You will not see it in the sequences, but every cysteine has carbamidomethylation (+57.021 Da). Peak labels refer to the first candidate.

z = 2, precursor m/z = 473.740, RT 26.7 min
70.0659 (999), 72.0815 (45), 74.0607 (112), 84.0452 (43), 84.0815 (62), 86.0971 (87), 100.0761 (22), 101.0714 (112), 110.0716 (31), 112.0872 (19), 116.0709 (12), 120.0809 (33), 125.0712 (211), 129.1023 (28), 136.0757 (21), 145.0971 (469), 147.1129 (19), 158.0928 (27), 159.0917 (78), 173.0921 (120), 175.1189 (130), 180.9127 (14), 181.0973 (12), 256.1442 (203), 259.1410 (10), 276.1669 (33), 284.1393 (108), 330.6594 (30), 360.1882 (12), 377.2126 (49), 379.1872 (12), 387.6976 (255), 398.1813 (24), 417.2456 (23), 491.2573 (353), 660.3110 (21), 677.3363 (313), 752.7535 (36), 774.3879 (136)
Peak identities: immonium P 70.0659; a1 74.0607; immonium R-NH3 112.0872; a2 145.0971; y1-NH3 158.0928; immonium W 159.0917; b2 173.0921; y1 175.1189; int(PW-CO) 256.1442; y2-NH3 259.1410; y2 276.1669; int(PW) 284.1393; y5-NH3++ 330.6594; y3-NH3 360.1882; y3 377.2126; y6-NH3++ 379.1872; y6++ 387.6976; int(PWN) 398.1813; y4 491.2573; y5-NH3 660.3110; y5 677.3363; y6 774.3879
Call: TAPWNTTR
Certainty: 99%
Elemental formula: C41H63N13O13 | Backbone bonds with an ion: 6 of 7 | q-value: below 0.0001 | Source protein: Transcription initiation factor TFIID subunit 1 (TAF1, P21675) | Position in protein: 950-957 | Organism: Homo sapiens | Precursor neutral mass: 945.465 Da | Residues the ladder does not order: T1-A2

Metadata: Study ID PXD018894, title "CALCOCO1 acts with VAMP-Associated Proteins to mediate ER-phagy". Species sampled: Homo sapiens. Experimental condition: strain: Flp-In T-REx HEK293; material: cell lysate; genotype: stable expression of EGFP-CALCOCO1; treatment: bait: EGFP-CALCOCO1; extract: GFP immunoprecipitate. Digest: trypsin. Spectra were recorded on Q Exactive using HCD fragmentation.